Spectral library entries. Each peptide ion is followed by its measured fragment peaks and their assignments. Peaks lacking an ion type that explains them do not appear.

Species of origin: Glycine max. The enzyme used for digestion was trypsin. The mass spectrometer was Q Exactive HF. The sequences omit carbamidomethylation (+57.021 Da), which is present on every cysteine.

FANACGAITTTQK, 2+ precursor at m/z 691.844
101.0716(110) = imm(Q); 120.0808(1000) = imm(F); 129.1018(233) = y1-H2O
130.0862(102) = y1-NH3; 133.0430(145) = imm(C(cam)); 147.1124(187) = y1
191.1177(362) = a2; 219.1125(322) = b2; 257.1246(53) = int ANA
257.1605(78) = y2-H2O; 258.1445(109) = y2-NH3; 275.1705(47) = y2
289.0964(42) = int ACG; 333.1562(255) = b3; 346.1180(34) = int NAC
376.2172(113) = y3; 404.1900(129) = b4; 477.2654(159) = y4
578.3143(267) = y5; 762.4357(33) = y7; 819.4601(179) = y8
979.4822(250) = y9; 1050.5096(115) = y10; 1164.5459(40) = y11
Reliability: fairly confident